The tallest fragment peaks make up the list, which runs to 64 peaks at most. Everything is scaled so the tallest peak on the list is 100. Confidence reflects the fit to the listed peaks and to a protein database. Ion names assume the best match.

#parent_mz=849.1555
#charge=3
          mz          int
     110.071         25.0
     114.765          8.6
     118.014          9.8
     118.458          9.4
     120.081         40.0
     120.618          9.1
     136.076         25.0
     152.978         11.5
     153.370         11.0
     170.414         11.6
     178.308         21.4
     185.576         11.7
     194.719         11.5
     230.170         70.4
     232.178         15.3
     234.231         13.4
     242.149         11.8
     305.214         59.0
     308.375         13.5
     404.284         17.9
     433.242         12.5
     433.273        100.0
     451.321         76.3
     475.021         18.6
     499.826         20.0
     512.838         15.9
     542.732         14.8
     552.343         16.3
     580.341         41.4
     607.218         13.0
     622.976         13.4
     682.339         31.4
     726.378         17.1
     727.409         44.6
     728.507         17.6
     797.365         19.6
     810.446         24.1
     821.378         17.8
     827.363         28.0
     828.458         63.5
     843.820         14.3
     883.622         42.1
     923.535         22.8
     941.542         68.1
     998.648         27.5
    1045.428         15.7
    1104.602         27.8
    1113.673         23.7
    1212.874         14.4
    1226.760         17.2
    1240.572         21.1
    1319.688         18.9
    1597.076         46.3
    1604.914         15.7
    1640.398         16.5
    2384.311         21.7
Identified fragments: 433.273 is b1; 451.321 is y1; 941.542 is b5; 828.458 is b4; 305.214 is whole tag; 727.409 is b3; 883.622 is y2; 580.341 is b2; 120.081 is immonium F; 1104.602 is b6; 998.648 is y3; 136.076 is immonium Y; 810.446 is b4-H2O; 1113.673 is y4; 923.535 is b5-H2O; 499.826 is y3 2+; 1319.688 is b8; 1226.760 is y5; 552.343 is a2; 1604.914 is y8
Candidates:
1. [TMTpro]-QFFTLYNTLDDK[TMTpro]K[TMTpro], 0.99
Modifications: a TMTpro tag on the N-terminus, a TMTpro tag on K12 and a TMTpro tag on K13
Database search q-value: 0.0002
Measured neutral mass: 2544.445 Da

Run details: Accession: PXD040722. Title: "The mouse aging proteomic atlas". The sample derives from Mus musculus. Experimental condition: strain: C57BL/6J; genotype: wild type; mixed in run: ages 6, 15, 24 and 30 months. Peptides were generated by digestion with trypsin. Acquisition instrument: Orbitrap Fusion Lumos.